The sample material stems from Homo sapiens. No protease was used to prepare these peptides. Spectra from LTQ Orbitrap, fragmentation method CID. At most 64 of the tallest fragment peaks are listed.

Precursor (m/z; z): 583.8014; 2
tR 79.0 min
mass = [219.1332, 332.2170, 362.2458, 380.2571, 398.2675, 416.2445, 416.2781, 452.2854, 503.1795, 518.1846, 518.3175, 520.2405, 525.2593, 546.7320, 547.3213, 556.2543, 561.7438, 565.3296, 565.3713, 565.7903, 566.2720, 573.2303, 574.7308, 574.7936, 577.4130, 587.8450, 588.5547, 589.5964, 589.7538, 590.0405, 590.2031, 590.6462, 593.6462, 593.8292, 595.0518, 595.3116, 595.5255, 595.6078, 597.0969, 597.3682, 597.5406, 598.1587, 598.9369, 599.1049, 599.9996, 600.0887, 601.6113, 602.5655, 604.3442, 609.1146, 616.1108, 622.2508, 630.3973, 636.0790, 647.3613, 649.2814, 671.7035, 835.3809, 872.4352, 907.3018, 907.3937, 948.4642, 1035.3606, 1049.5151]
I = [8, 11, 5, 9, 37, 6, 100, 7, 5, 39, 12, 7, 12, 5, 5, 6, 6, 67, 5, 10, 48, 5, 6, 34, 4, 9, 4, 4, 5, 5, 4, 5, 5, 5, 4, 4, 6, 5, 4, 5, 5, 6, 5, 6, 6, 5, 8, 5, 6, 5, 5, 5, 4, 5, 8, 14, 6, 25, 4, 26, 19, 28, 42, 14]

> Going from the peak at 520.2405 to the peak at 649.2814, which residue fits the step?
Between the peaks lies a gap of 129.0409, matching glutamate (E), for which the residue mass is 129.0426.

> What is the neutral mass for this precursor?
1165.588 Da, i.e. (m/z − 1.00728) × 2.

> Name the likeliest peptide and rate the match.
YLDGAESVLTV (prob. 99%)

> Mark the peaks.
m/z 219.1332: y2 +TV
m/z 332.2170: y3 +L
m/z 518.3175: y5 +SV
m/z 647.3613: y6 +E
m/z 520.2405: b5
m/z 649.2814: b6 +E
m/z 835.3809: b8 +SV
m/z 948.4642: b9 +L
m/z 1049.5151: b10 +T
m/z 872.4352: y9-H2O
m/z 574.7936: parent-H2O^2

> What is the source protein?
Adhesion G protein-coupled receptor F5 (ADGRF5, Q8IZF2), residues 522 to 532.

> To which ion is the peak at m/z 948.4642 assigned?
m/z 948.4642: b9, the first 9 residues (YLDGAESVL), charge 1+.